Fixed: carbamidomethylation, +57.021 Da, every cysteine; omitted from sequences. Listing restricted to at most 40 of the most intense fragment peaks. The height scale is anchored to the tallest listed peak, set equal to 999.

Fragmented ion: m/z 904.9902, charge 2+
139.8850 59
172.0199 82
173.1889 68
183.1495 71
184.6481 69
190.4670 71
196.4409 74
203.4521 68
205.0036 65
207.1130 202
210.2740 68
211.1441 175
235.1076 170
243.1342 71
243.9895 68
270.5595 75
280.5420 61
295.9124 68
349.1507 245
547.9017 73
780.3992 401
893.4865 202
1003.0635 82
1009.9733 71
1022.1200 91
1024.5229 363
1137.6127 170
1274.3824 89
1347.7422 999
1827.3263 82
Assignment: SFNLPLLMLGGGGYTIR
P(correct): 90%
Next best: none
Chemical formula: C83H133N21O22S; Theoretical neutral mass: 1807.9655 Da; Mass error: +0.2 ppm; Intensity explained: 67%; Backbone bonds with an ion: 7 of 16; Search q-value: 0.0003; Order taken from the database: S1-F2, P5-L6, G10-R17
Assigned peaks:
183.1495 → int(LP-CO)
207.1130 → a2
211.1441 → int(LP)
235.1076 → b2
349.1507 → b3
780.3992 → y8
893.4865 → y9
1024.5229 → y10
1137.6127 → y11
1347.7422 → y13

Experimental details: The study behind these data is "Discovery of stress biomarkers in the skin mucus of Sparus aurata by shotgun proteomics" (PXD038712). The sample under study is from Sparus aurata. The sample: material: skin mucus; treatment: hypoxia. Proteins were digested with trypsin. Analysis was carried out on Q Exactive.